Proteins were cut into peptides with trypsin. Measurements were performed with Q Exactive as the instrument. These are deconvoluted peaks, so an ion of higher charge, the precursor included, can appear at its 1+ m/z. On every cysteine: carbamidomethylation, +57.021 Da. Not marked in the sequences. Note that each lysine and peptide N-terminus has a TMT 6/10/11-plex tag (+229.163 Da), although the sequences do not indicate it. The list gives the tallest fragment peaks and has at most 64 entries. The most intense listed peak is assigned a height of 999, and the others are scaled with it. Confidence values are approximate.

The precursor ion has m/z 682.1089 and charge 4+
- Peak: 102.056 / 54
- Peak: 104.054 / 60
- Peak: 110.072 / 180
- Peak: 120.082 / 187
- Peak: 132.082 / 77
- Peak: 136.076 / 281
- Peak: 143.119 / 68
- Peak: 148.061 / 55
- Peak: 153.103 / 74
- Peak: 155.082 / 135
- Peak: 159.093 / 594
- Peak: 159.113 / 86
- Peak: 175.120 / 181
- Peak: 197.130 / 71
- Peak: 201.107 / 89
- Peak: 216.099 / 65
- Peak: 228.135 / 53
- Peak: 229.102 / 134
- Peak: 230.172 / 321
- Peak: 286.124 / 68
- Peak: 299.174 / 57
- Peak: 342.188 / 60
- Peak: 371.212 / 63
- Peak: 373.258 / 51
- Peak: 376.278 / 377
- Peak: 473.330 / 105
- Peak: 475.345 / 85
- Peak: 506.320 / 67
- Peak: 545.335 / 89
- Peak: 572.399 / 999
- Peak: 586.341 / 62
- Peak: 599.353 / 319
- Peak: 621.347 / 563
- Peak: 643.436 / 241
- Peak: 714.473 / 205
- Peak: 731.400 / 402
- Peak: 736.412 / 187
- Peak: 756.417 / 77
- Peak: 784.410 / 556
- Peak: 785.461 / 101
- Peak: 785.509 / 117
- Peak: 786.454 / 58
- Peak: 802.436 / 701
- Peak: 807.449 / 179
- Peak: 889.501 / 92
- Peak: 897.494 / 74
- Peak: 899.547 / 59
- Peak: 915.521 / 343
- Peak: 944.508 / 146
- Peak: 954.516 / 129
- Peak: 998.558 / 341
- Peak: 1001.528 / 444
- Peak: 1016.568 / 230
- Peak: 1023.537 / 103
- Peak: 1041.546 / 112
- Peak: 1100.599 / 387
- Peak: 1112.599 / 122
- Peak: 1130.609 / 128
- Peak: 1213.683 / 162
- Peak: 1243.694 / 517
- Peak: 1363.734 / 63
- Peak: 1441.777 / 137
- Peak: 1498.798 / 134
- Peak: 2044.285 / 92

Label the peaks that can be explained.
imm E at 102.056, imm M at 104.054, imm H at 110.072, imm Y at 136.076, internal-GP at 155.082, imm W at 159.093, y1+ at 175.120, internal-PM-CO at 201.107, internal-PM at 229.102, intact tag at 230.172, internal-GPM at 286.124, internal-PMI at 342.188, y3+ at 373.258, b2+ at 506.320, y5+ at 599.353, b3+ at 621.347, y6+ at 736.412, a4+ at 756.417, b4+ at 784.410, y7+ at 807.449, b5+ at 897.494, y8+ at 944.508, b6+ at 954.516, y9+ at 1001.528, b7-H2O+ at 1023.537, b7+ at 1041.546, y10+ at 1100.599, y11+ at 1213.683, y13+ at 1441.777, y14+ at 1498.798

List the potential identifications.
* YIDYIGSWGPMIVGHAHPEVVR | 99%